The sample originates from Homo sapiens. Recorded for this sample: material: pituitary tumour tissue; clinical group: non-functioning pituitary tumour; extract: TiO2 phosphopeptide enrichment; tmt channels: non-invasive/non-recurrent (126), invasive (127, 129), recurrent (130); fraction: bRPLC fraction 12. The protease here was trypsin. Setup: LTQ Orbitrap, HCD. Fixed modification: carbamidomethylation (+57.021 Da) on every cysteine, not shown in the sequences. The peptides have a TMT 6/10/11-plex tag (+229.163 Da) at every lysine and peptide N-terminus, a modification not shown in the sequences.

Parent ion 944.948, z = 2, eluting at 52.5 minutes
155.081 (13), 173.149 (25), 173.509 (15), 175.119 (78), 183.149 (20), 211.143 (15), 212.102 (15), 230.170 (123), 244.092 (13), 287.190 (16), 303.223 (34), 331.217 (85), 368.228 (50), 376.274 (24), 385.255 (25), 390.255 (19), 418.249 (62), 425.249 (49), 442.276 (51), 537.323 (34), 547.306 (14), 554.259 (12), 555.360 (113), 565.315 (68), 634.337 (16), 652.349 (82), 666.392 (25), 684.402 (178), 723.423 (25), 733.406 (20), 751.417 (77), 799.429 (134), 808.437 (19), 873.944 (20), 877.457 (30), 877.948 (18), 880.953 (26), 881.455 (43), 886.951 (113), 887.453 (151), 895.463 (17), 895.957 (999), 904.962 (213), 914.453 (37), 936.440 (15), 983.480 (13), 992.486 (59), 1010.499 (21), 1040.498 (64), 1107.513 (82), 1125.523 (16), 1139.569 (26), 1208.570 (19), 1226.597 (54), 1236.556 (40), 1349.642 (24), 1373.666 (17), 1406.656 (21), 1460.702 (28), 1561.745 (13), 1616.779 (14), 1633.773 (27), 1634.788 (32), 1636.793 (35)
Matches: {"TSFSVGS[Phospho]DDELGPIR": "99%"}
Elemental formula: C75[13C]4H127N19[15N]O31P
Calculated mass: 1887.8818 Da
Matched intensity: 77%
Source protein: Rho GTPase-activating protein 35 (ARHGAP35, Q9NRY4)
Residues: 1173-1187
Organism: Homo sapiens
Observed mass: 1887.881 Da
Ion assignments: 155.081: GP internal, 175.119: y1, 183.149: PI-CO internal, 211.143: PI internal, 230.170: intact tag, 303.223: a1, 331.217: b1, 368.228: y3-NH3, 385.255: y3, 390.255: a2, 418.249: b2, 425.249: y4-NH3, 442.276: y4, 537.323: a3, 547.306: b3-H2O, 555.360: y5, 565.315: b3, 634.337: b4-H2O, 652.349: b4, 666.392: y6-H2O, 684.402: y6, 723.423: a5, 733.406: b5-H2O, 751.417: b5, 799.429: y7, 808.437: b6, 877.457: b7-H3PO4, 895.957: p-H3PO4^2, 914.453: y8, 936.440: p-NH3^2, 983.480: y9-H3PO4, 992.486: b8-H3PO4, 1040.498: y10-H3PO4, 1107.513: b9-H3PO4, 1139.569: y11-H3PO4, 1226.597: y12-H3PO4, 1236.556: b10-H3PO4, 1349.642: b11-H3PO4, 1373.666: y13-H3PO4, 1406.656: b12-H3PO4, 1460.702: y14-H3PO4